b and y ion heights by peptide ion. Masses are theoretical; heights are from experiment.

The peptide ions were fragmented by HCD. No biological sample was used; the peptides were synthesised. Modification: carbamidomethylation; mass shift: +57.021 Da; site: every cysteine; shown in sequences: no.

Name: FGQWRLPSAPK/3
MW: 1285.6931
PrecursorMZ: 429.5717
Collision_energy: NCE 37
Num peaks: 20
147.113 296 y1
205.097 90 b2
244.166 999 y2
250.147 12 y5++
315.203 96 y3
333.156 27 b3
338.172 17 b5++
384.740 9 y7++
402.235 47 y4
443.240 7 b7++
477.780 45 y8++
499.287 99 y5
519.235 4 b4
541.809 14 y9++
570.320 104 y10++
612.372 39 y6
675.336 52 b5
788.420 15 b6
954.552 51 y8
972.505 6 b8

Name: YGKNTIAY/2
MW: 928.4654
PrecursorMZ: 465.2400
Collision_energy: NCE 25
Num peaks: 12
182.081 999 y1
221.092 23 b2
253.118 729 y2
339.184 48 b6++
349.187 48 b3
366.202 27 y3
374.703 64 b7++
564.278 159 b5
677.362 491 b6
709.388 49 y6
748.399 493 b7
766.409 183 y7

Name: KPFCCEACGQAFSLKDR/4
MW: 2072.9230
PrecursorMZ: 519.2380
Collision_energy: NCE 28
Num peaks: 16
175.119 428 y1
226.155 138 b2
383.216 102 y6++
411.667 107 b6++
418.241 73 y3
418.735 163 y7++
511.275 750 y9++
531.325 82 y4
533.254 118 b4
591.290 999 y10++
618.357 325 y5
626.809 469 y11++
765.425 283 y6
822.327 197 b6
836.462 275 y7
893.364 153 b7

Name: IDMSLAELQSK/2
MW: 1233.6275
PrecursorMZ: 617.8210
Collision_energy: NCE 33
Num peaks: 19
147.113 56 y1
229.118 932 b2
234.145 254 y2
360.159 89 b3
362.203 260 y3
394.729 23 y7++
438.245 7 y8++
447.191 119 b4
475.287 407 y4
503.766 15 y9++
560.275 20 b5
604.330 383 y5
631.312 10 b6
675.367 999 y6
760.355 35 b7
788.451 498 y7
875.483 739 y8
1006.524 455 y9
1121.551 438 y10

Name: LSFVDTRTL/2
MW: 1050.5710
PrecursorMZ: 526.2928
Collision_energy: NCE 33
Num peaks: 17
132.102 10 y1
201.123 210 b2
233.150 22 y2
303.166 6 y5++
348.192 43 b3
352.701 7 y6++
389.251 38 y3
426.235 20 y7++
447.260 6 b4
460.745 3 b8++
490.298 986 y4
605.325 999 y5
704.394 657 y6
819.436 10 b7
851.462 609 y7
920.484 69 b8
938.494 572 y8

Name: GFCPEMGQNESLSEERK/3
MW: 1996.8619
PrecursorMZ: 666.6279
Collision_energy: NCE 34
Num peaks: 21
147.113 393 y1
205.097 245 b2
303.214 101 y2
324.669 87 y5++
365.128 225 b3
432.257 146 y3
561.299 176 y4
610.299 72 y10++
638.810 198 y11++
648.331 638 y5
704.330 340 y12++
761.415 291 y6
768.852 160 y13++
817.378 999 y14++
848.447 496 y7
897.393 111 y15++
977.490 210 y8
1091.533 404 y9
1219.591 72 y10
1276.613 298 y11
1407.653 263 y12

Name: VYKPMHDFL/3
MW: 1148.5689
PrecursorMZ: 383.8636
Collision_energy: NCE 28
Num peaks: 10
132.102 591 y1
263.139 126 b2
279.170 95 y2
378.697 146 b6++
436.210 485 b7++
444.226 98 y7++
509.744 77 b8++
531.256 286 y4
759.349 999 y6
871.413 114 b7

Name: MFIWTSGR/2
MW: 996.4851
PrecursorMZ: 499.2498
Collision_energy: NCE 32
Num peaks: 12
175.119 29 y1
232.140 19 y2
279.116 553 b2
303.653 10 y5++
319.172 73 y3
360.195 23 y6++
392.200 73 b3
420.220 402 y4
578.280 13 b4
606.299 999 y5
719.383 734 y6
866.452 185 y7

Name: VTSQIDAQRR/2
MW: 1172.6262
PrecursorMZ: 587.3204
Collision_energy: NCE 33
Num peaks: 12
175.119 646 y1
201.123 422 b2
416.214 160 b4
443.746 156 y7++
487.262 717 y8++
530.316 999 y4
537.786 717 y9++
644.325 167 b6
645.343 227 y5
758.427 153 y6
973.517 131 y8
999.522 201 b9

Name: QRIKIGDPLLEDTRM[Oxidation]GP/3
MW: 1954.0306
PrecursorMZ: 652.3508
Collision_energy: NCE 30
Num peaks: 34
116.071 158 y1
173.092 65 y2
285.167 54 b2
320.127 40 y3
320.219 26 b5++
348.729 31 b6++
398.251 81 b3
406.243 999 b7++
411.177 12 y7++
454.769 185 b8++
467.719 59 y8++
476.229 49 y4
511.311 983 b9++
526.346 117 b4
567.853 448 b10++
572.787 549 y10++
577.276 440 y5
630.300 14 y11++
632.375 141 b11++
639.430 102 b5
689.888 250 b12++
692.303 424 y6
696.452 75 b6
811.478 789 b7
818.462 52 b14++
821.346 854 y7
891.980 20 b15++
908.531 26 b8
920.491 42 b16++
934.430 792 y8
1021.615 66 b9
1047.514 102 y9
1134.699 16 b10
1144.567 263 y10

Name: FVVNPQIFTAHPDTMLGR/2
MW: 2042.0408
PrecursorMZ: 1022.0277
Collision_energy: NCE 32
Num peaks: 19
175.119 226 y1
232.140 110 y2
247.144 735 b2
460.255 101 b4
577.313 424 y5
679.848 134 y12++
789.392 948 y7
792.404 767 y14++
849.425 228 y15++
849.919 172 b15++
926.451 519 y8
948.493 166 y17++
997.488 384 y9
1098.536 523 y10
1245.604 999 y11
1358.688 363 y12
1486.747 130 y13
1583.800 638 y14
1697.843 177 y15

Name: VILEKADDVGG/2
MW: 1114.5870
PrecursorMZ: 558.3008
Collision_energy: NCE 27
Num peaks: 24
133.061 493 y2
213.160 880 b2
232.129 44 y3
326.244 82 b3
347.156 7 y4
385.226 2 b7++
442.740 80 b8++
452.225 68 y9++
455.286 36 b4
462.183 4 y5
492.274 30 b9++
508.767 21 y10++
520.785 21 b10++
533.220 12 y6
583.381 15 b5
654.419 18 b6
661.315 99 y7
769.445 28 b7
790.358 186 y8
884.472 282 b8
903.442 999 y9
983.541 141 b9
1016.526 61 y10
1040.562 2 b10